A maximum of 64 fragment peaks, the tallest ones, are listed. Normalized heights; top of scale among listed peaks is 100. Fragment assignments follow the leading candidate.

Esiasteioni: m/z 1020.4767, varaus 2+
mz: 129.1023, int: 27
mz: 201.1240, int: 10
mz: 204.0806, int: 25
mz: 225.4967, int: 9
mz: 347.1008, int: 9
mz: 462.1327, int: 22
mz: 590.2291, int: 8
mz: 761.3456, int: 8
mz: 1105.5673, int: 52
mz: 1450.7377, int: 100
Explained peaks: a2 at 204.08, b3 at 347.10, b4 at 462.13, b5 at 590.23, y9 at 1105.57, y12 at 1450.74
Leading candidate: C[+57.0215]ADDKPFTPTYQVNVER
Conf.: probable, 90%
Monoisotopic mass: 2038.9418 Da
Mass error: -1.5 ppm
Backbone bonds with an ion: 4 of 16
Measured neutral mass: 2038.939 Da
Residues whose order the peaks leave open: C1-D3, P6-T8, P9-R17

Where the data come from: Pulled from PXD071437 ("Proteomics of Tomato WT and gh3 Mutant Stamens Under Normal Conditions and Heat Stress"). The material is from Solanum lycopersicum. The sample: strain: Micro-Tom; material: stamens from 10 mm floral buds. Digestion enzyme: trypsin. Data acquired on Q Exactive.